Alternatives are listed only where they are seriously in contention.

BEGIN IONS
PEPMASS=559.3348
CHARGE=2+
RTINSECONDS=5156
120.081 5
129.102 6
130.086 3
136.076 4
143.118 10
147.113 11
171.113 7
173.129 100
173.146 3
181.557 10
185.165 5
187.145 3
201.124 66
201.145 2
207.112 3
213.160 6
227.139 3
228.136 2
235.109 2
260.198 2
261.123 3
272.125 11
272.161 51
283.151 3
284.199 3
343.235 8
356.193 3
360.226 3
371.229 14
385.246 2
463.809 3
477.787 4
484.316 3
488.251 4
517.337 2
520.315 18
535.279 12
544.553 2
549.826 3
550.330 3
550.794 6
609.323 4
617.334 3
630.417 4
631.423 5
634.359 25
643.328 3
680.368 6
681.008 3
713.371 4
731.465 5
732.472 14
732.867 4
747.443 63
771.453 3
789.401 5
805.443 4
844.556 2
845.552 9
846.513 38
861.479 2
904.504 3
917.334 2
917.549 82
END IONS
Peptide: SLAVLNPYIK
Confidence: 99%
Could also be: nothing close
Modified residues: none | Precursor error: +0.7 ppm | Bond coverage: 7 of 9 | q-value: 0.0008 | From protein: ATP synthase peripheral stalk subunit OSCP, mitochondrial (Atp5po, Q9DB20) | Location: 75-84 | Protein's organism: Mus musculus | Observed mass: 1116.655 Da | Specificity: one end was not made by the enzyme
Peaks accounted for: 147.113 y1, 260.198 y2, 520.315 y4, 634.359 y5, 747.443 y6, 846.513 y7, 917.549 y8, 201.124 b2, 272.161 b3, 371.229 b4, 484.316 b5, 129.102 y1-18, 130.086 y1-17, 617.334 y5-17, 173.129 a2, 343.235 a4, 550.330 parent-18^2+, 143.118 AV-28 internal, 171.113 AV internal, 185.165 VL-28 internal, 213.160 VL internal, 228.136 LN internal, 261.123 PY internal, 284.199 LAV internal, 488.251 LNPY internal, 136.076 Y immonium

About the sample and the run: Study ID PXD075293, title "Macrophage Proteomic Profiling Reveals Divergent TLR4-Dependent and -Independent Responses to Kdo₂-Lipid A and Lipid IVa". Sample source (organism): Mus musculus. Urea lysis, TCEP reduction, iodoacetamide alkylation, overnight trypsin digestion, C18 ZipTip desalting; nano-LC C18 50 cm column, 190 min gradient, Orbitrap Fusion Eclipse, positive mode, data-dependent HCD, label-free. Sample conditions: strain: immortalized bone-marrow-derived macrophages (iBMDM); material: cells; genotype: wild type; treatment: Pam3CSK4 priming then transfected Kdo2-lipid A (double stimulation); time: 6 h priming then 24 h transfection. Proteins were subjected to digestion with trypsin. Fragmentation method: HCD.